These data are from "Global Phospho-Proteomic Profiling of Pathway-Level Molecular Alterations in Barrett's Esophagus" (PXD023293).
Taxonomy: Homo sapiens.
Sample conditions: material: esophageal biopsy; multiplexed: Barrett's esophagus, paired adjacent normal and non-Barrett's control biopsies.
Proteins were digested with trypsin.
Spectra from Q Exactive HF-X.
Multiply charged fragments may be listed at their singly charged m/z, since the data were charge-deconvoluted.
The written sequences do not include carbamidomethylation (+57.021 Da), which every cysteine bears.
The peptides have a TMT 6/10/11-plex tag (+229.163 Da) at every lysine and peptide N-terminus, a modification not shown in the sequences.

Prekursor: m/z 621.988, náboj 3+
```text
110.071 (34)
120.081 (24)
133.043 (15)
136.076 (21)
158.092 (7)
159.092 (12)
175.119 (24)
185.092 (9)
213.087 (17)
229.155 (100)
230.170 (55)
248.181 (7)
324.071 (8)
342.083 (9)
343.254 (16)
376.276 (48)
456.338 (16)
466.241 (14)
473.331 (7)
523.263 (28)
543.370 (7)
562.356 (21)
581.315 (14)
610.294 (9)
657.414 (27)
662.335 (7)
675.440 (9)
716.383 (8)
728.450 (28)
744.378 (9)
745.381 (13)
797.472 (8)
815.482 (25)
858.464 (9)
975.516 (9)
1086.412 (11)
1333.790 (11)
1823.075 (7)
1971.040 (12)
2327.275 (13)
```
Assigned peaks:
m/z 229.155: y2
m/z 343.254: b1
m/z 456.338: b2
m/z 543.370: b3
m/z 657.414: b4
m/z 728.450: b5
m/z 815.482: b6
m/z 975.516: b7
m/z 797.472: b6-H2O
m/z 133.043: C(cam) immonium
m/z 230.170: cleaved tag
First choice: IISNASCTTNCLAPL (very high, 99%)
Intensity explained: 42%
Bond coverage: 8 of 14
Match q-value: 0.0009
Measured neutral mass: 1862.942 Da